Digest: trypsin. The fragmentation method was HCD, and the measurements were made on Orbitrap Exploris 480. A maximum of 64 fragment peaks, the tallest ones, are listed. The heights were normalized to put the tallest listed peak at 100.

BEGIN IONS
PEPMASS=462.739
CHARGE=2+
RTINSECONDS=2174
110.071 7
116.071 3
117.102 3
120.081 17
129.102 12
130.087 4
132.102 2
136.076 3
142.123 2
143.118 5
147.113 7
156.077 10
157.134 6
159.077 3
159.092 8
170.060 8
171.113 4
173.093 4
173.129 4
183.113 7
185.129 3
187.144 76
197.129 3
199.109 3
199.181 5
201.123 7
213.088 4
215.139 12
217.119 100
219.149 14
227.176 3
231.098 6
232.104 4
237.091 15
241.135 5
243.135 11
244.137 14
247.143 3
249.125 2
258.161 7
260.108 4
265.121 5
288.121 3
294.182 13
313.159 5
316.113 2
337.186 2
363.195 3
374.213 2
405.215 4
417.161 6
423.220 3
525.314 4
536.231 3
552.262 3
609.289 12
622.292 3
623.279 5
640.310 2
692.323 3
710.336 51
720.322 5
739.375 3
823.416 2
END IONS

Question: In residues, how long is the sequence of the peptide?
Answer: 8 amino acid residues.

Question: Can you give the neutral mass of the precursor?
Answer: Computed: 923.463 Da. Method: (m/z − 1.00728) × 2.

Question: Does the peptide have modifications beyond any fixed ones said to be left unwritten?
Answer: Negative.

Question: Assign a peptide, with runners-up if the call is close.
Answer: TLTGEEFK
Conf.: high, 99%
Alternatives: none

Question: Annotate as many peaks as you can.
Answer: 147.113 -> y1, 294.182 -> y2, 423.220 -> y3, 552.262 -> y4, 609.289 -> y5, 710.336 -> y6, 823.416 -> y7, 215.139 -> b2, 129.102 -> y1-H2O, 130.087 -> y1-NH3, 405.215 -> y3-H2O, 692.323 -> y6-H2O, 197.129 -> b2-H2O, 187.144 -> a2, 288.121 -> int. TGE, 316.113 -> int. GEE, 417.161 -> int. TGEE, 120.081 -> imm F

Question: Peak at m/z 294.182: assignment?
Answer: The peak at m/z 294.182 belongs to y2, i.e. the last 2 residues (FK), charge 1+.

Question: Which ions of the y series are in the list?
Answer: y1, y2, y3, y4, y5, y6 and y7.